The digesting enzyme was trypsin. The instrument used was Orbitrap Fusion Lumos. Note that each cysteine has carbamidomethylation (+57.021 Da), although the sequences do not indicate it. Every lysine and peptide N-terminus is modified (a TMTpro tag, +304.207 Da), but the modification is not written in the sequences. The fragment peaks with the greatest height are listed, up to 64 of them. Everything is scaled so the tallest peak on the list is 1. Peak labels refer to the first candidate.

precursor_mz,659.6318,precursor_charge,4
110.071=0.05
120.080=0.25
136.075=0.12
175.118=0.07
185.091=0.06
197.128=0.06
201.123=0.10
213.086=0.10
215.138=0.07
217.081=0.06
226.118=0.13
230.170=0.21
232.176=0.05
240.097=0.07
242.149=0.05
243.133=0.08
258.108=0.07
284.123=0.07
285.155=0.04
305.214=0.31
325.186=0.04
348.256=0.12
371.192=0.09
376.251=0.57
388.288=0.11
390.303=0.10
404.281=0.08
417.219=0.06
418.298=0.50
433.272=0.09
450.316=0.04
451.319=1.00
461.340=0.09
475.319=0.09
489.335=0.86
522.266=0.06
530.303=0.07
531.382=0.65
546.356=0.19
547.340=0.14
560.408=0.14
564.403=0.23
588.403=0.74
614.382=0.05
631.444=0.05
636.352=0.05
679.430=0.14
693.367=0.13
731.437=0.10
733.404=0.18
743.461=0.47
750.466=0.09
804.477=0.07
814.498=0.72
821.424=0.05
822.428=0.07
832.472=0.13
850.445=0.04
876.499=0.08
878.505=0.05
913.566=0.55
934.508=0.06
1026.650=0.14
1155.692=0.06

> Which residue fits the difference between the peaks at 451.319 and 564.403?
Delta = 113.084; match: leucine or isoleucine (L/I) (residue mass 113.084).

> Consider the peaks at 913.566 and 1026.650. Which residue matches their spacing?
With a residue mass of 113.084, leucine or isoleucine (L/I) matches the gap of 113.084.

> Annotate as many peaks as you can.
451.319 [y(1)], 814.498 [b(5)], 531.382 [b(2)], 913.566 [b(6)], 418.298 [b(1)], 743.461 [b(4)], 305.214 [whole tag], 564.403 [y(2)], 679.430 [y(3)], 1026.650 [b(7)], 213.086 [int PD], 390.303 [a(1)], 750.466 [y(4)], 371.192 [int LEQ], 243.133 [int LE], 284.123 [int PDA], 240.097 [int EQ-H2O], 258.108 [int EQ], 215.138 [int LT], 1155.692 [b(8)], 217.081 [int SE], 197.128 [int LT-H2O], 185.091 [int PD-CO], 242.149 [int QL]

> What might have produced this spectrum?
LLPDAVLEQLTTASEADIK [almost certain, 99%]